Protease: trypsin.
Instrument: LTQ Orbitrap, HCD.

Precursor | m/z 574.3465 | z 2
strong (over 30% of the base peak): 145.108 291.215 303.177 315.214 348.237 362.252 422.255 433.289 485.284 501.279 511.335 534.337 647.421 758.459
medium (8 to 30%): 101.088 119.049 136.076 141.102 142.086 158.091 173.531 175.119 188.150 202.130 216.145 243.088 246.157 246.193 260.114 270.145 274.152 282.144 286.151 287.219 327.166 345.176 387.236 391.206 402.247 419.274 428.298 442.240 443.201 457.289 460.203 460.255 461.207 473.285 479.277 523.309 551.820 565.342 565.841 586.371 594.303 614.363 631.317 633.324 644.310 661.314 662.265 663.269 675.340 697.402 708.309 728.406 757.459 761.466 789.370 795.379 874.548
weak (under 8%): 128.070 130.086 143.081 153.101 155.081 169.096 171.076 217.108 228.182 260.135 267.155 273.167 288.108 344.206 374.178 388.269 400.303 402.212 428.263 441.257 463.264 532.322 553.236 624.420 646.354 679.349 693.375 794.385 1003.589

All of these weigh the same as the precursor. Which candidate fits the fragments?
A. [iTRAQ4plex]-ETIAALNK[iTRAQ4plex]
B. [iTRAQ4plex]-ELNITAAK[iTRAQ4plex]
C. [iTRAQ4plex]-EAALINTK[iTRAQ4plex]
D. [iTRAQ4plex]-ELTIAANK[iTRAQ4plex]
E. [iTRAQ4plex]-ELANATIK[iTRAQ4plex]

[iTRAQ4plex]-ELNITAAK[iTRAQ4plex], option B. A count of matched b and y ions gives 3 for A, 11 for B, 3 for C, 5 for D and 5 for E.

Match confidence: 0.99
Marked peaks:
291.215  y1
362.252  y2
433.289  y3
534.337  y4
647.421  y5
761.466  y6
874.548  y7
274.152  b1
387.236  b2
501.279  b3
614.363  b4
697.402  b5-H2O
246.157  a1
473.285  a3
586.371  a4
565.342  precursor-H2O++
565.841  precursor-NH3++
145.108  tag ion